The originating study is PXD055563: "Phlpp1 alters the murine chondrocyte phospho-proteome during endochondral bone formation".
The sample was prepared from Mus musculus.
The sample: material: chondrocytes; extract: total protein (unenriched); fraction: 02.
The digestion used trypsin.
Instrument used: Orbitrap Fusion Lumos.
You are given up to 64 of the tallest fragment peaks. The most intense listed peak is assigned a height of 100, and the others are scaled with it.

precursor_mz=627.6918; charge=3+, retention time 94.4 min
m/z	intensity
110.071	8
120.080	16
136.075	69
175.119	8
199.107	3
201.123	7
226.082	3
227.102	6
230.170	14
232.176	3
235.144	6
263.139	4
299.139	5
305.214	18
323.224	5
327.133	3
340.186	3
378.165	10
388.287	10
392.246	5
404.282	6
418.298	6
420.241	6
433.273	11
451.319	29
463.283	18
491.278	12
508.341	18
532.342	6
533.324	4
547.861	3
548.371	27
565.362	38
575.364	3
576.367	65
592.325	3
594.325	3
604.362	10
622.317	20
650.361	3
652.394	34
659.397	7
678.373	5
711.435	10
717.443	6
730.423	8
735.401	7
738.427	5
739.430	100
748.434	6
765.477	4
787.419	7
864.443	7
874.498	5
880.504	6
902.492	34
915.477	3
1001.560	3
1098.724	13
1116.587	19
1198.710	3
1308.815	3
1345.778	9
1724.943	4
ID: (tmtpro)-SALYYVDLSGGK(tmtpro)
Posterior probability: 99%
Molecular formula: C74[13C]14H139N15[15N]4O25 | Intensity explained: 67% | Organism: Mus musculus | Precursor neutral mass: 1880.054 Da
Interpreted peaks: b4 at 739.430, imm Y at 136.075, b3 at 576.367, y3 at 565.362, b5 at 902.492, y4 at 652.394, y1 at 451.319, a3 at 548.371, b7 at 1116.587, b2 at 463.283, y2 at 508.341, tag ion at 305.214, a4 at 711.435, int(YVD) at 378.165, int(LS) at 201.123, y6 at 880.504, int(YV-CO) at 235.144, b1 at 392.246, a5 at 874.498, int(YY-CO) at 299.139, y5 at 765.477, int(YV) at 263.139, int(YY) at 327.133, b6 at 1001.560